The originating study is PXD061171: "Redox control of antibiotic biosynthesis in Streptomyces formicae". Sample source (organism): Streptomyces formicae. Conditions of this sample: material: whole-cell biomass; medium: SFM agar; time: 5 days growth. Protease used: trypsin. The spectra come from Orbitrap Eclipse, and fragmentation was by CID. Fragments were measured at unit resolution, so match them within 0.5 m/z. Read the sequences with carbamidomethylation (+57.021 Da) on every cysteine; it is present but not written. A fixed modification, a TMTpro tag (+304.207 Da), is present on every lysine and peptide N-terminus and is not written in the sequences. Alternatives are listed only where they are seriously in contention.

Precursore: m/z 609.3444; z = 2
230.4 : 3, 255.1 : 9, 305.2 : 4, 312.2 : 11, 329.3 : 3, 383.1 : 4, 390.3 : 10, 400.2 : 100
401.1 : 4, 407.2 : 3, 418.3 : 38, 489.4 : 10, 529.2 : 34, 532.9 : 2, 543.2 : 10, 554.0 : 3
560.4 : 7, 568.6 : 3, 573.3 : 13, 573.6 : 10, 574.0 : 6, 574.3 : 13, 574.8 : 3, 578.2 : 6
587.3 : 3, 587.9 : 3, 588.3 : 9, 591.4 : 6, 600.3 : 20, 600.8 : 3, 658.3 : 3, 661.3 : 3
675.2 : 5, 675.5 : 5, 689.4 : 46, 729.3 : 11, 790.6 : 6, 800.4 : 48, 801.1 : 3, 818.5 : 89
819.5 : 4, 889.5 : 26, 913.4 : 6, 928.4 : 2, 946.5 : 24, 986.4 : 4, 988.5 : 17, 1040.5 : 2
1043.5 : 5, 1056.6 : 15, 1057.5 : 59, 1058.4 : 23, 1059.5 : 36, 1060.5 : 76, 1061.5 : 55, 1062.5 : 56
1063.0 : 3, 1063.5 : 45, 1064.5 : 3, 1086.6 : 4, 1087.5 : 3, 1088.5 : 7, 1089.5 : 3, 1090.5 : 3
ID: LAAEEAGPR - firm
Monoisotopic mass: 1216.6736 Da; Bonds covered: 8 of 8; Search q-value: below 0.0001; From protein: Exoenzymes regulatory protein AepA in lipid-linked oligosaccharide synthesis cluster (KY5_1166c, A0A291Q3Y6); Protein's organism: Streptomyces formicae; Observed mass: 1216.674 Da
Matched peaks:
- 329.3: y(3)
- 400.2: y(4)
- 529.2: y(5)
- 658.3: y(6)
- 729.3: y(7)
- 800.4: y(8)
- 418.3: b(1)
- 489.4: b(2)
- 560.4: b(3)
- 689.4: b(4)
- 818.5: b(5)
- 889.5: b(6)
- 946.5: b(7)
- 1043.5: b(8)
- 255.1: y(2)-NH3
- 312.2: y(3)-NH3
- 383.1: y(4)-NH3
- 928.4: b(7)-H2O
- 390.3: a(1)
- 600.3: parent-H2O^2+
- 401.1: y(4) isotope
- 819.5: b(5) isotope